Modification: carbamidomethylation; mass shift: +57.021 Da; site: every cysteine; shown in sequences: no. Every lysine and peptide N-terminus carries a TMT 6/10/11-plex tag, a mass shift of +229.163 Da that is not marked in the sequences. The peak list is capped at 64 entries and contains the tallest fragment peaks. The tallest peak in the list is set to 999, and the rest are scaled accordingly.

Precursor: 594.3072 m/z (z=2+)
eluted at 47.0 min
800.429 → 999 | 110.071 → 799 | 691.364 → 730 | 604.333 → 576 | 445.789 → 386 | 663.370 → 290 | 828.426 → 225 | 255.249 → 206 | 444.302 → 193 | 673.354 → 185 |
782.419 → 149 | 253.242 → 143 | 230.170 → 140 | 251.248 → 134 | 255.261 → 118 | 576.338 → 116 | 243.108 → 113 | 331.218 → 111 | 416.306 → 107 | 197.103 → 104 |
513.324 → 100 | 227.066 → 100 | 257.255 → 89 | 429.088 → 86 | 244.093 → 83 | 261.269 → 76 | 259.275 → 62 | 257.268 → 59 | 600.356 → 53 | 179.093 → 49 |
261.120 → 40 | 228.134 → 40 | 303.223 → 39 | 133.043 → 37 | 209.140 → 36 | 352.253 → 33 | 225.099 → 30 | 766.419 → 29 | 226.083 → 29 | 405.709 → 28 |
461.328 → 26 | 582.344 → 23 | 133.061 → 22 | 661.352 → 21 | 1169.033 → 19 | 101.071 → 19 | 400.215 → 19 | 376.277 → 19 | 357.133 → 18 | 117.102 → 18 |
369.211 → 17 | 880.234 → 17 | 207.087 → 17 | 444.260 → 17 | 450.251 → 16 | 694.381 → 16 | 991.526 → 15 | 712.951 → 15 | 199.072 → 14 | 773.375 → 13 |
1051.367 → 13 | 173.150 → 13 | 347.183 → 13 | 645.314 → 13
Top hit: TICSHVQN
Confidence: almost certain
Molecular formula: C46[13C]4H83N14[15N]O16S
Monoisotopic mass: 1186.5967 Da
Bond coverage: 7 of 7
Source protein: Large ribosomal subunit protein uL6 (A0A3Q2CKD1)
Location: 72-79
Protein's organism: Cyprinodon variegatus
Neutral mass: 1186.600 Da
Explained peaks:
| m/z | ion |
|---|---|
| 101.071 | imm(Q) |
| 110.071 | imm(H) |
| 133.043 | imm(C(cam)) |
| 133.061 | y1 |
| 197.103 | internal-SH-CO |
| 207.087 | internal-SH-H2O |
| 225.099 | internal-SH |
| 228.134 | internal-VQ |
| 230.170 | whole tag |
| 243.108 | y2-H2O |
| 244.093 | y2-NH3 |
| 261.120 | y2 |
| 303.223 | a1 |
| 331.218 | b1 |
| 405.709 | b5-H2O²⁺ |
| 416.306 | a2 |
| 444.302 | b2 |
| 576.338 | a3 |
| 604.333 | b3 |
| 663.370 | a4 |
| 673.354 | b4-H2O |
| 691.364 | b4 |
| 800.429 | a5 |
| 828.426 | b5 |

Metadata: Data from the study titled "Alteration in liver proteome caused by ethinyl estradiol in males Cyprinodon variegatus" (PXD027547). Origin (species): Cyprinodon variegatus. The digesting enzyme was trypsin. Tandem mass spectra were obtained on LTQ Orbitrap Elite.